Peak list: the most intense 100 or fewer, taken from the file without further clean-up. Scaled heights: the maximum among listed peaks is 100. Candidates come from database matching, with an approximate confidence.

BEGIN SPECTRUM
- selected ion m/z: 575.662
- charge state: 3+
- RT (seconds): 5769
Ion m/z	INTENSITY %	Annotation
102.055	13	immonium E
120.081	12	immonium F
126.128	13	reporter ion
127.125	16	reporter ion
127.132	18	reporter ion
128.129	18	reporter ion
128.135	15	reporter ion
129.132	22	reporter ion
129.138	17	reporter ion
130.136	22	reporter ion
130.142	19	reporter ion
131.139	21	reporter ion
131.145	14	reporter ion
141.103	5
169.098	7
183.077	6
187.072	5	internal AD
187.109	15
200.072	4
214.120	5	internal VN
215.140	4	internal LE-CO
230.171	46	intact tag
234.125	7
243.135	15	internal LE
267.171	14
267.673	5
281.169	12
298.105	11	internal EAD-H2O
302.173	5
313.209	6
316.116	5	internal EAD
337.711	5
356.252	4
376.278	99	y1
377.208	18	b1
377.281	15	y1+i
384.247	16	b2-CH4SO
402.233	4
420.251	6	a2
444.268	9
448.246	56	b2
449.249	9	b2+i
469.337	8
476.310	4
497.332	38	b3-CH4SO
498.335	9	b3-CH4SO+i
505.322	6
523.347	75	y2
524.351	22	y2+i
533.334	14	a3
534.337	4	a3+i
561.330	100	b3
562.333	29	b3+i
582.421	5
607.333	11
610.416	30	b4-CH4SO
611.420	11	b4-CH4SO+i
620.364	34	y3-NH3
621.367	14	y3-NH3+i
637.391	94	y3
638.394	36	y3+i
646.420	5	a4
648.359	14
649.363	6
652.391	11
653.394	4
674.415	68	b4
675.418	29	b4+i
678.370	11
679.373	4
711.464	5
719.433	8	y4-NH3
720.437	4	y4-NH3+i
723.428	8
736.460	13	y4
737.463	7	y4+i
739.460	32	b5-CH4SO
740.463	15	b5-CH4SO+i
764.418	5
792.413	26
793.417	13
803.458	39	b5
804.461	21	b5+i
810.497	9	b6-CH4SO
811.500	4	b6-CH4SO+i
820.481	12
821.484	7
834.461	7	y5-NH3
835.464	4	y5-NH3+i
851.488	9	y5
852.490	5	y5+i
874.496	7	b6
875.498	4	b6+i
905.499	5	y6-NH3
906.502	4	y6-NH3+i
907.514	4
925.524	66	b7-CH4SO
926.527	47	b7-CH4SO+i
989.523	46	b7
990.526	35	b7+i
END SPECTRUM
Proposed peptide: [TMT6plex]-M[Oxidation]ALLEADVNFK[TMT6plex]
P(correct): 0.99
Modifications: a TMT 6/10/11-plex tag on the N-terminus, oxidation on M1 and a TMT 6/10/11-plex tag on K11
Elemental formula: C72[13C]8H131N15[15N]2O22S
Monoisotopic mass: 1723.9584 Da
Intensity explained: 85%
Bonds covered: 10 of 10
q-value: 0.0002
Protein match: Signal recognition particle protein (ffh, B8FRL7)
Protein positions: 36-46
Organism: Desulfitobacterium hafniense
Measured neutral mass: 1723.964 Da

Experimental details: The sample originates from Desulfitobacterium hafniense DCB-2. Experimental condition: strain: DCB-2; material: cells; extract: OFF-Gel peptide fraction; fraction: 02. Digestion was done with trypsin. Precursors were fragmented using HCD; instrument: Orbitrap Fusion Lumos.